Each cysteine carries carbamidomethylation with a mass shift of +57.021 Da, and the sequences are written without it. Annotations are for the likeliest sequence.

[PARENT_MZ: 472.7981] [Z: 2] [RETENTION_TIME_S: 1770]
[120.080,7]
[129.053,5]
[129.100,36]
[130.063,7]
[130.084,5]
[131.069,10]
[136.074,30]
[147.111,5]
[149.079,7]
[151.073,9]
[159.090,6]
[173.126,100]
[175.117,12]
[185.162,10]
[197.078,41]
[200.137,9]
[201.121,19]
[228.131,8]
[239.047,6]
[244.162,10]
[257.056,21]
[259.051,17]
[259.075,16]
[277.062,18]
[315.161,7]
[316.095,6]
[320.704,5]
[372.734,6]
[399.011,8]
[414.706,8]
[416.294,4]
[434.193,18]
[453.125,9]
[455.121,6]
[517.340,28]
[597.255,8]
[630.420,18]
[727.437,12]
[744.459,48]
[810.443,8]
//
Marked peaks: 173.126 a2, 744.459 y6, 129.100 y1-H2O, 517.340 y4, 201.121 b2, 630.420 y5, 727.437 y6-NH3, 200.137 LN-CO internal, 228.131 LN internal, 315.161 b3, 372.734 y6^2, 130.084 y1-NH3, 147.111 y1, 416.294 y3
Assignment: SLNLTLRK
Probability: 99%
Modified residues: none | Calculated mass: 943.5815 Da | Matched intensity: 50% | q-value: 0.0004 | Measured neutral mass: 943.582 Da | Residues the ladder does not order: S1-L2, L6-R7

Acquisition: Taxon: Arabidopsis thaliana. Digest: trypsin. The spectra come from Orbitrap Exploris 480, and fragmentation was by HCD.